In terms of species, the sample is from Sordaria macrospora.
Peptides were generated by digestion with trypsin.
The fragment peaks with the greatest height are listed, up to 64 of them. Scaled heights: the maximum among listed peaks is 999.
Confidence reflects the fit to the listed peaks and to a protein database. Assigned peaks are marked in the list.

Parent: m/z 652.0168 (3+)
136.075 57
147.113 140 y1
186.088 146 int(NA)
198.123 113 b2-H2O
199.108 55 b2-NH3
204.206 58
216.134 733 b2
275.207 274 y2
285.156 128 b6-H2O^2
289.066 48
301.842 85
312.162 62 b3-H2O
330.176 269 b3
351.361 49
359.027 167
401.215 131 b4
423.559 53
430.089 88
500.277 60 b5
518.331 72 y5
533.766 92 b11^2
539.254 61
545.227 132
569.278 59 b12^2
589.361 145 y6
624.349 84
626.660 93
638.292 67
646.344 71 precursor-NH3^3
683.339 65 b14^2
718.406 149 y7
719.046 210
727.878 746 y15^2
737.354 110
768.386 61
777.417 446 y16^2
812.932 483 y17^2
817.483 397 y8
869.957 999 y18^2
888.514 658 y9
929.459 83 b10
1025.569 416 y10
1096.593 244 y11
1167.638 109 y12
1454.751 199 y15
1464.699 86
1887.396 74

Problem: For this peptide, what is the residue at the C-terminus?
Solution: Lysine (K).

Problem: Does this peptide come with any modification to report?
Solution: No modification to report.

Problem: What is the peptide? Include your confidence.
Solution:
1) SKNAVSEAAAHAVEASGVKK - 0.99

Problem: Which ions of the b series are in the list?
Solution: b2, b3, b4, b5, b10, b11, b12 and b14.